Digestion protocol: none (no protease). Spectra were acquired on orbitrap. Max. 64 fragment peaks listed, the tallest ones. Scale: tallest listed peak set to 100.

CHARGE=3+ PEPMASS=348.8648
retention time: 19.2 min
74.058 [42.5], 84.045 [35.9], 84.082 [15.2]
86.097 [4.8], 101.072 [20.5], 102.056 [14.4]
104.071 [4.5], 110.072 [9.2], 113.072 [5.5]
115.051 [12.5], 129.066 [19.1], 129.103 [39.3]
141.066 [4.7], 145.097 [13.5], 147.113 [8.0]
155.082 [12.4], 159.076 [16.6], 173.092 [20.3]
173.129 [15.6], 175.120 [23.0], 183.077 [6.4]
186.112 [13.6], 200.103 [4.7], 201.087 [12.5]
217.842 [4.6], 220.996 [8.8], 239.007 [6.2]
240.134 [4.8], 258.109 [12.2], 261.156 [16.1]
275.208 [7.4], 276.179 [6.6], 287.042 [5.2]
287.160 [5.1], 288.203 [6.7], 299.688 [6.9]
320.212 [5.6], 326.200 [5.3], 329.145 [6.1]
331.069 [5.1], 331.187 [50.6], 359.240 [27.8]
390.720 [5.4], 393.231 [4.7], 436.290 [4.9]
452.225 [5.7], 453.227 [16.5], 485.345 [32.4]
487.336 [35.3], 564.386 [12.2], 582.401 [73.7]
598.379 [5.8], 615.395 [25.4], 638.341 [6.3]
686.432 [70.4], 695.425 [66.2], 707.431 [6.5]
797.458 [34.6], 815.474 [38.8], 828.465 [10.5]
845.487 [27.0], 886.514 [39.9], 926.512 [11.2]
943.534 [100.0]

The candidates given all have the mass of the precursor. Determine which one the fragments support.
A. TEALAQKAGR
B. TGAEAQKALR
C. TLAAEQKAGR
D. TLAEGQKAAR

It's B: TGAEAQKALR. Ion matches (b and y): 2 for A, 10 for B, 2 for C and 2 for D.

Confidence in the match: 0.99
Ion assignments: [(943.534, "y9"), (686.432, "y6"), (886.514, "y8"), (815.474, "y7"), (84.045, "imm(E-H2O)"), (487.336, "y4"), (797.458, "y7-H2O"), (359.240, "y3"), (615.395, "y5"), (175.120, "y1"), (101.072, "imm(Q)"), (159.076, "b2"), (84.082, "imm(K-NH3)"), (102.056, "imm(E)"), (258.109, "internal GAE"), (926.512, "y9-NH3"), (299.688, "y5-NH3^2+"), (288.203, "y2"), (329.145, "internal EAQ"), (86.097, "imm(L/I)"), (141.066, "b2-H2O")]